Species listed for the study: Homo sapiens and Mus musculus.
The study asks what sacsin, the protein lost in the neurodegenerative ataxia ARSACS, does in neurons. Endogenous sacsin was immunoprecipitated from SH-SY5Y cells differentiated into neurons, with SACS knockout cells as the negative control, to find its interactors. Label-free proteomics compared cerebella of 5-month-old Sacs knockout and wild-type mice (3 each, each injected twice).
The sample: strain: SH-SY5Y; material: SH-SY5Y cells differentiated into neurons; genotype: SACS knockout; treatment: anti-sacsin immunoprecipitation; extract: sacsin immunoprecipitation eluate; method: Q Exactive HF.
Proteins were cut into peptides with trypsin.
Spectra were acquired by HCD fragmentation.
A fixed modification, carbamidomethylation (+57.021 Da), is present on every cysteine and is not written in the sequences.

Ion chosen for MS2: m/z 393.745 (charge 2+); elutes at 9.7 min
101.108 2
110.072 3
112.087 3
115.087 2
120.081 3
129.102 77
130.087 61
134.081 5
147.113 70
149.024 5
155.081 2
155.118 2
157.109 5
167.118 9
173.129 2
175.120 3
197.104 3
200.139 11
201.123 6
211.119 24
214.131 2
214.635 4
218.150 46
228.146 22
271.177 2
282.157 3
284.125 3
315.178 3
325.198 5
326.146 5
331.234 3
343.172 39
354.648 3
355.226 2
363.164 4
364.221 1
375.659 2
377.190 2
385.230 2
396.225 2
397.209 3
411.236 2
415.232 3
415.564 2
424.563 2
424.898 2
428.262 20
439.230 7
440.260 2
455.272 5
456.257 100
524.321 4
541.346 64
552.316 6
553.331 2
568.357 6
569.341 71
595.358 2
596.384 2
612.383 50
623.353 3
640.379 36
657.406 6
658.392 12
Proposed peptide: RGEIIAK
Confidence: 65%
Observed mass: 785.475 Da
Matched peaks: 101.108: Imm-K | 112.087: Imm-R-NH3 | 129.102: y1-H2O | 130.087: y1-NH3 | 147.113: y1 | 197.104: b2-NH3 | 200.139: y2-H2O | 201.123: y2-NH3 | 214.131: b2 | 218.150: y2 | 315.178: a3 | 326.146: b3-NH3 | 331.234: y3 | 343.172: b3 | 385.230: p-NH3++ | 428.262: a4 | 439.230: b4-NH3 | 456.257: b4 | 541.346: a5 | 552.316: b5-NH3 | 569.341: b5 | 612.383: a6 | 623.353: b6-NH3 | 640.379: b6